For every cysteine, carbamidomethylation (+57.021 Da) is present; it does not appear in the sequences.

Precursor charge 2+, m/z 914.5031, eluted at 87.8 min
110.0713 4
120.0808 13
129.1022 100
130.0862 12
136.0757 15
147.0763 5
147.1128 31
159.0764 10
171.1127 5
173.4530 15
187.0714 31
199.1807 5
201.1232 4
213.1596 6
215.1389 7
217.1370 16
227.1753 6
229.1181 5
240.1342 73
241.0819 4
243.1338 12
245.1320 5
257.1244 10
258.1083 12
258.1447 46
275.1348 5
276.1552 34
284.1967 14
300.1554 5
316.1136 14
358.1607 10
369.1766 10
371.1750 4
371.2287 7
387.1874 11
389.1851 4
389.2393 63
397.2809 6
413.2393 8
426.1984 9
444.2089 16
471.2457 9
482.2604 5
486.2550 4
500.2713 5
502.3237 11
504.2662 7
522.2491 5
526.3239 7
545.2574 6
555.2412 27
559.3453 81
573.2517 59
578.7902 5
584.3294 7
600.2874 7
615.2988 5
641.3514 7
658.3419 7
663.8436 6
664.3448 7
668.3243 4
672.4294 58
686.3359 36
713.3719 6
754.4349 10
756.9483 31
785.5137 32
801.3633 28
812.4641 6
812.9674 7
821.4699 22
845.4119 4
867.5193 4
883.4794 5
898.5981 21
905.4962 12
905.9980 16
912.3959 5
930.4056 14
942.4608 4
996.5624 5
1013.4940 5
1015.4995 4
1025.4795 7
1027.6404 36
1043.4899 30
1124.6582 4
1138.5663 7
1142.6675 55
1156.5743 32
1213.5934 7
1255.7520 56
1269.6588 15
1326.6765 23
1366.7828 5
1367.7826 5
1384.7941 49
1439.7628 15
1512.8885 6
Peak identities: y1 +K = 147.1128, y2 +E = 276.1552, y3 +L = 389.2393, y4 +I = 502.3237, y5 +G = 559.3453, y6 +I = 672.4294, y7 +I = 785.5137, y8 +L = 898.5981, y9 +E = 1027.6404, y10 +D = 1142.6675, y11 +L = 1255.7520, y12 +E = 1384.7941, y13 +K = 1512.8885, y13++ = 756.9483, y14++ +E = 821.4699, b2 +GE = 187.0714, b3 +E = 316.1136, b4 +K = 444.2089, b5 +E = 573.2517, b6 +L = 686.3359, b7 +D = 801.3633, b8 +E = 930.4056, b9 +L = 1043.4899, b9++ = 522.2491, b10 +I = 1156.5743, b10++ = 578.7902, b11 +I = 1269.6588, b12 +G = 1326.6765, b12++ = 663.8436, b13 +I = 1439.7628, y1-H2O = 129.1022, y1-NH3 = 130.0862, y2-H2O = 258.1447, y3-H2O = 371.2287, y10-H2O = 1124.6582, y12-H2O = 1366.7828, y14-H2O++ = 812.4641, b4-H2O = 426.1984, b5-H2O = 555.2412, b6-H2O = 668.3243, b8-H2O = 912.3959, b9-H2O = 1025.4795, b10-H2O = 1138.5663, a2 = 159.0764, a5 = 545.2574, a6 = 658.3419, a9 = 1015.4995, precursor-H2O++ = 905.4962, internal IG = 171.1127, internal LI-CO = 199.1807, internal LD-CO = 201.1232, internal EL-CO = 215.1389, internal LI = 227.1753, internal LD = 229.1181, internal EL = 243.1338, internal IIG = 284.1967, internal ELD = 358.1607, internal EEK-H2O = 369.1766, internal EEK = 387.1874, internal LIIG = 397.2809, internal GILE = 413.2393, internal LDEL = 471.2457, internal KELD = 486.2550, internal EKEL = 500.2713, b12++ 13C = 664.3448, y14-H2O++ 13C = 812.9674, precursor-H2O++ 13C = 905.9980, y12-H2O 13C = 1367.7826
Match: GEEKELDELIIGILEK (firm, 99%)
Modifications: none
Calculated monoisotopic mass: 1826.9877 Da
Intensity explained: 82%
From protein: D-lactate dehydrogenase (cytochrome) (SMUL_0787, A0AA86DYV9)
Organism: Sulfurospirillum multivorans
Observed mass: 1826.992 Da
Looks chimeric with: MIGSLLEAAGYAFKEEV (2+), giving b2 = 245.1320, b4 = 389.1851, y4 = 504.2662, y8 = 942.4608, y9 = 1013.4940

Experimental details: Organisms in this study: Sulfurospirillum multivorans and Sulfurospirillum cavolei NBRC 109482. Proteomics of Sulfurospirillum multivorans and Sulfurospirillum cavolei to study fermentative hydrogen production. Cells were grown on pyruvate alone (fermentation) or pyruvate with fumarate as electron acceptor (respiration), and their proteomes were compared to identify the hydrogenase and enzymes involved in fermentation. The sample: material: cells; extract: crude extract, short SDS gel cleanup. Proteins were cut into peptides with trypsin. Acquired on Orbitrap Fusion with HCD.